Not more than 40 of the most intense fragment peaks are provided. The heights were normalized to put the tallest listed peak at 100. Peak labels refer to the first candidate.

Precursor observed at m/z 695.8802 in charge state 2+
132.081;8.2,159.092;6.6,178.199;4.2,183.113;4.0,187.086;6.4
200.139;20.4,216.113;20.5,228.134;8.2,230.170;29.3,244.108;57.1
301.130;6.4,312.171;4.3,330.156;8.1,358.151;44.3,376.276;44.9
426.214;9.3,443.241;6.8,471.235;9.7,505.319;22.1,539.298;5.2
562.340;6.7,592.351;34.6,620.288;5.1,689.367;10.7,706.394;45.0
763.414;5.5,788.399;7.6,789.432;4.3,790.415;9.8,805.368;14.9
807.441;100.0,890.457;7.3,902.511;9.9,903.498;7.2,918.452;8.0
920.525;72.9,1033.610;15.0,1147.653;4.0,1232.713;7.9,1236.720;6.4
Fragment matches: {"immonium W": 159.092, "int. NI-28": 200.139, "a2": 216.113, "int. NI": 228.134, "cleaved tag": 230.170, "b2": 244.108, "int. WN": 301.130, "a3": 330.156, "b3": 358.151, "y1": 376.276, "a4": 443.241, "b4": 471.235, "y2": 505.319, "y3": 592.351, "y4-17": 689.367, "y4": 706.394, "y5-18": 789.432, "y5-17": 790.415, "y5": 807.441, "y6-18": 902.511, "y6-17": 903.498, "y6": 920.525, "y7": 1033.610, "y8": 1147.653}
Sequence: GWNILTNSEK(+229.16), very high
Mods: a TMT 6/10/11-plex tag on K10
Precursor mass error: +0.2 ppm
Bond coverage: 8 of 9
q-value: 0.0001
Protein: NADH-ubiquinone oxidoreductase 75 kDa subunit, mitochondrial (Ndufs1, Q91VD9)
Species: Mus musculus
Order taken from the database: G1-W2

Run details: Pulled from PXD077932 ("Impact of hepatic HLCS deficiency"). Sample from Mus musculus. Sample conditions: run type: fraction series; material: liver; genotype: Hlcs floxed; time: 24 h fasted; tmt mix: eGFP-injected control and iCre-injected Hlcs liver knockout; fraction: 2. Cleavage enzyme: trypsin. Fragmentation by HCD; spectra measured on Orbitrap Fusion Lumos.